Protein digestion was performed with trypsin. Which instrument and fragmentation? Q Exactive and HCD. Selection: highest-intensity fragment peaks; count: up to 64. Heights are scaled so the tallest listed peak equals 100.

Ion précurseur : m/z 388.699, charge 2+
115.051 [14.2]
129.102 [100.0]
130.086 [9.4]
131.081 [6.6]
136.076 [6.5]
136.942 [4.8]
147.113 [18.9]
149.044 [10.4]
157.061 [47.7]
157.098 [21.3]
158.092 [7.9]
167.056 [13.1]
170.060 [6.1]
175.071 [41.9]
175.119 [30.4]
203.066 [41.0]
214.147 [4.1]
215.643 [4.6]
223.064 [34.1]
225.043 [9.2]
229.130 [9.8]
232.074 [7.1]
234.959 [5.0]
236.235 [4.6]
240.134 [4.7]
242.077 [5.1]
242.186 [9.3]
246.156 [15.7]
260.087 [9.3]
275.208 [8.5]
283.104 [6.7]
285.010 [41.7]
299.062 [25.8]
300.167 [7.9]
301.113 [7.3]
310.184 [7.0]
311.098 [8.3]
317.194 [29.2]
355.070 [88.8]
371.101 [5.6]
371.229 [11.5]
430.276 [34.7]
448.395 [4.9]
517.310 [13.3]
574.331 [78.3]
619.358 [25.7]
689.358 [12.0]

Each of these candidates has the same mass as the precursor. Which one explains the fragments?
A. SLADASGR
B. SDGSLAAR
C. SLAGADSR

Selected: B, SDGSLAAR. b and y ions matched to peaks: 2 for A, 10 for B and 2 for C.

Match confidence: 0.99
Annotation: 175.119 is y(1) | 246.156 is y(2) | 317.194 is y(3) | 430.276 is y(4) | 215.643 is y(4)^2 | 517.310 is y(5) | 574.331 is y(6) | 689.358 is y(7) | 203.066 is b(2) | 260.087 is b(3) | 158.092 is y(1)-17 | 229.130 is y(2)-17 | 300.167 is y(3)-17 | 242.077 is b(3)-18 | 175.071 is a(2)